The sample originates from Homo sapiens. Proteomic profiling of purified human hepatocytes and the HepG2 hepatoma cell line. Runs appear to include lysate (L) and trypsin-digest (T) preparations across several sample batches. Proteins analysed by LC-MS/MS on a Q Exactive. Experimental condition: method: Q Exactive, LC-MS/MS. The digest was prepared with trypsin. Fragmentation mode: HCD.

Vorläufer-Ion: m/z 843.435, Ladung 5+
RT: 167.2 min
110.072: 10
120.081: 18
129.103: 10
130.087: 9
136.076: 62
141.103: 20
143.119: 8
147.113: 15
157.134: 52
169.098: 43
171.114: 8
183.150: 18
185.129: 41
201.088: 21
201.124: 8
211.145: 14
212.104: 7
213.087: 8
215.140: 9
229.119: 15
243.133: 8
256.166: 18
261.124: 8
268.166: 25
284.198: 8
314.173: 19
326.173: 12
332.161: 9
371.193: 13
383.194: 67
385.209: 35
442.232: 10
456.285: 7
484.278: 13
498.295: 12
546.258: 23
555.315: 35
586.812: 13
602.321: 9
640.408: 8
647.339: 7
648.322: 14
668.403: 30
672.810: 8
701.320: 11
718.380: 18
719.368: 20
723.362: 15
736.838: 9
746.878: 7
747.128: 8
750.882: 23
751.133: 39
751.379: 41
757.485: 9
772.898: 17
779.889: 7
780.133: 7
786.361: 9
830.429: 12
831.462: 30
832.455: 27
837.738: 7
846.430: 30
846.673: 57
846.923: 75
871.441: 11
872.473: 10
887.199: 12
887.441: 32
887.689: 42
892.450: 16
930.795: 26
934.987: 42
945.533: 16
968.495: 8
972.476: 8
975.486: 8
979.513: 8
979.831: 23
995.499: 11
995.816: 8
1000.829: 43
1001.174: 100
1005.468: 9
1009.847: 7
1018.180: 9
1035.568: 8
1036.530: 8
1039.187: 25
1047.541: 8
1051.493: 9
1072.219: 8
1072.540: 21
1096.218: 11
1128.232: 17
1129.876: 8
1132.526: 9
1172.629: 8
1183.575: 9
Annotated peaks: y1 +K = 147.113 | y9 = 1035.568 | y10 +H = 1172.629 | y10^2 = 586.812 | y13^2 +GSE = 723.362 | y14^2 +V = 772.898 | y17^2 +PNI = 934.987 | y24^3 = 892.450 | y25^3 +D = 930.795 | y26^3 +L = 968.495 | y27^3 +P = 1000.829 | y28^3 +D = 1039.187 | y29^3 +V = 1072.219 | y31^3 +PA = 1128.232 | b2 +AI = 185.129 | b3 +A = 256.166 | b4 +E = 385.209 | b5 +L = 498.295 | b6 +G = 555.315 | b7 +I = 668.403 | b8 +Y = 831.462 | y1-H2O = 129.103 | y1-NH3 = 130.087 | a2 = 157.134 | a7 = 640.408 | internal PAV = 268.166 | internal LGI = 284.198 | internal IAE = 314.173 | internal DPL = 326.173 | internal YPA = 332.161 | internal AELG = 371.193 | internal PAVD = 383.194 | H immonium = 110.072 | Y immonium = 136.076
Top hit: AIAELGIYPAVDPLDSTSRIM[+15.9949]DPNIVGSEHYDVARGVQK
Probability: 99%
Other possibilities: -
Calculated mass: 4212.1161 Da; Intensity explained: 41%; Bonds covered: 19 of 38; Source protein: ATP synthase F(1) complex subunit beta, mitochondrial (ATP5F1B, P06576); Position in protein: 388-426; Observed mass: 4212.139 Da